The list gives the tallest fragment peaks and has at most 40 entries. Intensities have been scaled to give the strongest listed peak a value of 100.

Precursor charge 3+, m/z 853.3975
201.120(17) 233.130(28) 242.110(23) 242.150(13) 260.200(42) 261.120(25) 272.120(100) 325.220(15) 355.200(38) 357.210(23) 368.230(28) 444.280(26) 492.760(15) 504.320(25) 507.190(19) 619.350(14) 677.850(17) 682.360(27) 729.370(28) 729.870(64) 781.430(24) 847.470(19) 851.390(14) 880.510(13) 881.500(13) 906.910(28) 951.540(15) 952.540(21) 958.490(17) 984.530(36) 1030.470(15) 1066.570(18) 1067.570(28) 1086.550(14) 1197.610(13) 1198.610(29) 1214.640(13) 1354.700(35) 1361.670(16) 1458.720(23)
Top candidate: VGDLNTEQEDGGEMVHEVDMIIK
Confidence: fairly high, 90%
Modifications: none
Chemical formula: C106H172N28O41S2
Calculated monoisotopic mass: 2557.1676 Da
Bonds covered: 10 of 22
From protein: Coagulation factor X (F10, Q63207)
Position in protein: 286-308
Measured neutral mass: 2557.171 Da
Order taken from the database: V1-D3, L4-N5, T6-Q8, E9-D10, G11-E13, M14-V15, E17-V18, M20-I21, I22-K23
Peak annotations: 260.20 = y2 | 272.12 = b3 | 492.76 = y8(2+) | 504.32 = y4 | 619.35 = y5 | 729.37 = y13(2+) | 847.47 = y7 | 851.39 = y15(2+) | 906.91 = y16-NH3(2+) | 984.53 = y8 | 1030.47 = y18(2+) | 1066.57 = y9-NH3 | 1197.61 = y10-NH3 | 1214.64 = y10

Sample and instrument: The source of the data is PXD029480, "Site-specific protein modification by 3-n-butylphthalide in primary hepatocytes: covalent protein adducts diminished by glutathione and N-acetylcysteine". The sample originates from Rattus norvegicus. Peptides were generated by digestion with trypsin. The data come from Q Exactive HF-X.